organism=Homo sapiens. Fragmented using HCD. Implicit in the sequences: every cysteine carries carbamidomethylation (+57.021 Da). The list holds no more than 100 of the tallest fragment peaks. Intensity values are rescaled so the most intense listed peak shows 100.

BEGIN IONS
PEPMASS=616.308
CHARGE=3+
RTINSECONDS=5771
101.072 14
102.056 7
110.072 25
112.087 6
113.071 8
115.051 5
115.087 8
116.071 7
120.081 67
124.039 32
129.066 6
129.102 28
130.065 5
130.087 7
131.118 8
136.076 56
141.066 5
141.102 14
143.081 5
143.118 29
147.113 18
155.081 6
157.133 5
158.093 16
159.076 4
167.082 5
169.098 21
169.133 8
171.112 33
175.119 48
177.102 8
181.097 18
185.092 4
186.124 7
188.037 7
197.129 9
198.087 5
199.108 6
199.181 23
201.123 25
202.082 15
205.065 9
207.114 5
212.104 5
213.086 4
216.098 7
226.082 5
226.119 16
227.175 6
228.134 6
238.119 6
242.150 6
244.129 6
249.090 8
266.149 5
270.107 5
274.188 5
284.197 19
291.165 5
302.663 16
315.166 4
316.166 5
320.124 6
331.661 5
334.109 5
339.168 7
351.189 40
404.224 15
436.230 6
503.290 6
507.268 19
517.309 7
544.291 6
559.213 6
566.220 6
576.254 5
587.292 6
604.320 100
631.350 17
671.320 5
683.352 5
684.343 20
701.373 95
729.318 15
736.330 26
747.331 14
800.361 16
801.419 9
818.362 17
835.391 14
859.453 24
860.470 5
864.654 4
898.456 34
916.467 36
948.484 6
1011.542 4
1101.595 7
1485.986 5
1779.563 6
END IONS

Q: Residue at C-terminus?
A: That is arginine (R).

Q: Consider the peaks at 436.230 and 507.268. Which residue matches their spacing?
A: Here the gap is 71.038, a match for alanine (A) with its residue mass of 71.037.

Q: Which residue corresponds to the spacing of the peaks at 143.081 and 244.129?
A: Delta = 101.048; match: threonine (T) (residue mass 101.048).

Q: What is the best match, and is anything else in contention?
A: AATM(+15.99)EGIGAIGGTPPAFNR
Confidence: 99%

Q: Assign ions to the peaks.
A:
101.072,int. GA-CO
102.056,Imm-E
112.087,Imm-R-NH3
115.051,int. GG
115.087,a2
120.081,Imm-F
129.066,int. GA
141.066,int. GT-H2O
141.102,int. PA-CO
143.081,b2
143.118,int. GI-CO
158.093,y1-NH3
159.076,int. GT
169.098,int. PA
171.112,int. GI
175.119,y1
181.097,int. TP-H2O
198.087,int. GGT-H2O
199.108,int. TP
216.098,int. GGT
226.119,b3-H2O
228.134,int. GIG
242.150,int. IGA
244.129,b3
249.090,int. TM(+15.99)
266.149,int. PPA
302.663,y5 2+
316.166,int. PAF
334.109,int. M(+15.99)EG
351.189,y6 2+
436.230,y3
507.268,y4
559.213,b6-H2O
587.292,y5-NH3
604.320,y5
684.343,y6-NH3
701.373,y6
729.318,b8-H2O
747.331,b8
800.361,b9-H2O
818.362,b9
859.453,y8
898.456,y9-H2O
916.467,y9
1011.542,y10-H2O

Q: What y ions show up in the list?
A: y1, y3, y4, y5, y6, y8 and y9.